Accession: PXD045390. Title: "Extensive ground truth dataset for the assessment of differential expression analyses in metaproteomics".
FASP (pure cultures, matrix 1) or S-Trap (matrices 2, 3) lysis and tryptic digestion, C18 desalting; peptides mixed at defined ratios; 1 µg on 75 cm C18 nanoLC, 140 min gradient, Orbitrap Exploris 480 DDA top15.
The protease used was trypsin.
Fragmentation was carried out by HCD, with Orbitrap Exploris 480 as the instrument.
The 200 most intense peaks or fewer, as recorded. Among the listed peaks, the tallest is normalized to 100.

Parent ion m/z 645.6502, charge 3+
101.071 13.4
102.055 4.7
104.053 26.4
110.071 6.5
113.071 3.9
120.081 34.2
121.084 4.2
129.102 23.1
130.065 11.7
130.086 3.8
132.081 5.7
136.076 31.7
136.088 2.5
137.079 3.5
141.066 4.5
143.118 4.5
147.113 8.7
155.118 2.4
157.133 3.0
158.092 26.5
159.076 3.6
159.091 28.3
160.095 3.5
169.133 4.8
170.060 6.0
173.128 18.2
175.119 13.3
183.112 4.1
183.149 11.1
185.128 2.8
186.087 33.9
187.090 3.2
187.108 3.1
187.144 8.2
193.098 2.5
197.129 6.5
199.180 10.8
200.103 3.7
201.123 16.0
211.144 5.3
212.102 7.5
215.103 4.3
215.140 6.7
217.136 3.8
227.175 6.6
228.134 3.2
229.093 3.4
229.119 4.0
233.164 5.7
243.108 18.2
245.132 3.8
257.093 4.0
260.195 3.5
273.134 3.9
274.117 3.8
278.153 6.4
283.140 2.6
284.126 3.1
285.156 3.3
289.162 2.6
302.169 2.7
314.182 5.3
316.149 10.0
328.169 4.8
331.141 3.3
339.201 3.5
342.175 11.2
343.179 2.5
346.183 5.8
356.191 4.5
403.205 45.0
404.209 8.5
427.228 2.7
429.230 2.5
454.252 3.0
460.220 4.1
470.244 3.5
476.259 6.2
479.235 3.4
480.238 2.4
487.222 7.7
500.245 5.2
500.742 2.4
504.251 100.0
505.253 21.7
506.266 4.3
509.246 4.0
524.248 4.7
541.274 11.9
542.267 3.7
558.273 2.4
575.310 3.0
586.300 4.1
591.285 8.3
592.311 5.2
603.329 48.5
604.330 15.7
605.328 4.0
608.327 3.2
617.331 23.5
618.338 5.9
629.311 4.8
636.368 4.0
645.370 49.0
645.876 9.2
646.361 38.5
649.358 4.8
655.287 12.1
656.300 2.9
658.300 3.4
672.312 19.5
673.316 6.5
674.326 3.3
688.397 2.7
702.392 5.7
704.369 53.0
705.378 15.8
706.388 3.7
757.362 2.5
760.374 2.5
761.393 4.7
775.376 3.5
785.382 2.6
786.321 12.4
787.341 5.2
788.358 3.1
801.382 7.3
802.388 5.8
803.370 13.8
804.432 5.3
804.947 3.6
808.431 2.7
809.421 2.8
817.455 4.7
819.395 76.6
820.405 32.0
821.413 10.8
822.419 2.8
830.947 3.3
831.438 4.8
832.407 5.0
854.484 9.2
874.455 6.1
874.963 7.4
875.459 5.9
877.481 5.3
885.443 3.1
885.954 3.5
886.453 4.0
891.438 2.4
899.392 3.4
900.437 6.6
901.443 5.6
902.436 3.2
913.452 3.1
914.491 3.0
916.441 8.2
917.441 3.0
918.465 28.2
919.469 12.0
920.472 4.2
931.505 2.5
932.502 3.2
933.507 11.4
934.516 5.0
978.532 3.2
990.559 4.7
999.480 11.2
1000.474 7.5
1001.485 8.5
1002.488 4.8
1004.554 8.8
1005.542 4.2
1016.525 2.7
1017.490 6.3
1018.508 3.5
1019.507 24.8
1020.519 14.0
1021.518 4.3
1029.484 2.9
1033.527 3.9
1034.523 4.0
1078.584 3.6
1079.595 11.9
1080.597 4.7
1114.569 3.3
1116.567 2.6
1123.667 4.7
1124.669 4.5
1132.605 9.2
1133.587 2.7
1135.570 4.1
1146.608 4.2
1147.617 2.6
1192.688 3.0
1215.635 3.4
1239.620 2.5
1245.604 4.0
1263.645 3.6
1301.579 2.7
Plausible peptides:
1. NAGVQAMMLTVDSITGGNR | secure, 99%
Calculated monoisotopic mass: 1933.9350 Da
Error: -3.2 ppm
Explained intensity: 53%
Cleavages seen: 16 of 18
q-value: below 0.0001
Stretches of unproven order: N1-A2, Q5-A6
Marked peaks: 101.071 (imm. Q), 104.053 (imm. M), 141.066 (internal TG-H2O), 158.092 (a2), 159.076 (internal TG), 173.128 (internal TV-CO), 175.119 (y1), 183.112 (internal TV-H2O), 186.087 (b2), 187.090 (b2 M+1), 187.108 (internal VD-CO), 187.144 (internal LT-CO), 197.129 (internal LT-H2O), 200.103 (internal QA), 201.123 (internal TV), 215.103 (internal VD), 215.140 (internal LT), 217.136 (internal ML-CO), 228.134 (internal VQ), 229.093 (internal GGN), 243.108 (b3), 245.132 (internal ML), 285.156 (internal GVQ), 289.162 (y2), 302.169 (internal SIT), 314.182 (a4), 316.149 (internal TVD), 331.141 (internal QAM), 342.175 (b4), 343.179 (b4 M+1), 346.183 (y3), 356.191 (internal AGVQ), 403.205 (y4), 404.209 (y4 M+1), 487.222 (y5-NH3), 504.251 (y5), 505.253 (y5 M+1), 524.248 (b6-NH3), 541.274 (b6), 617.331 (y6), 618.338 (y6 M+1), 655.287 (b7-NH3), 672.312 (b7), 673.316 (b7 M+1), 674.326 (b7 M+2), 704.369 (y7), 705.378 (y7 M+1), 786.321 (b8-NH3), 801.382 (y8-H2O), 802.388 (y8-H2O M+1), 819.395 (y8), 820.405 (y8 M+1), 821.413 (y8 M+2), 822.419 (y8 M+3), 902.436 (y18-NH3^2), 916.441 (b9), 917.441 (b9 M+1), 918.465 (y9), 919.469 (y9 M+1), 920.472 (y9 M+2), 999.480 (b10-H2O), 1000.474 (b10-H2O M+1), 1001.485 (b10-H2O M+2), 1002.488 (b10-H2O M+3), 1017.490 (b10), 1019.507 (y10), 1020.519 (y10 M+1), 1021.518 (y10 M+2), 1116.567 (b11), 1132.605 (y11), 1263.645 (y12), 1301.579 (b13-NH3)